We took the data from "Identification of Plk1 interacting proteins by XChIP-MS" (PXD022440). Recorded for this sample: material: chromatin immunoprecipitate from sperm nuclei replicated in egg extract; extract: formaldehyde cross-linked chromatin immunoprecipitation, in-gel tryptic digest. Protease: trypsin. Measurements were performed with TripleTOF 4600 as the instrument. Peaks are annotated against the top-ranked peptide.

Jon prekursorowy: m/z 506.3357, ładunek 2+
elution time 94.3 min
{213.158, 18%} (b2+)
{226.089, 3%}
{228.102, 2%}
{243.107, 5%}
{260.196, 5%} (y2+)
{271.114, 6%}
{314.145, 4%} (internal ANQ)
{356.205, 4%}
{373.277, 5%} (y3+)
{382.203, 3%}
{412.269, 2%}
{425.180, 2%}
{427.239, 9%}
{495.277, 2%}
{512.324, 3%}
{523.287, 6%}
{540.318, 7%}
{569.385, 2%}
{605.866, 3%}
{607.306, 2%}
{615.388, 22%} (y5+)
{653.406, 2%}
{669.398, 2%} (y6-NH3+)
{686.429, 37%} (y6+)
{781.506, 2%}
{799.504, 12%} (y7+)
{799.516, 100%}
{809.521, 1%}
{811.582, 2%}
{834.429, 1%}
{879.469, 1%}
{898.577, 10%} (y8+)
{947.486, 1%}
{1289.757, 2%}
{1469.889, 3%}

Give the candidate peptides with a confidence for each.
LVIANQLLK
Confidence: confident
Also possible: none close

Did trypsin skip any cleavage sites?
No.

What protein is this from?
Short-chain specific acyl-CoA dehydrogenase, mitochondrial (acads.L, Q7T0Y5), residues 397 to 405.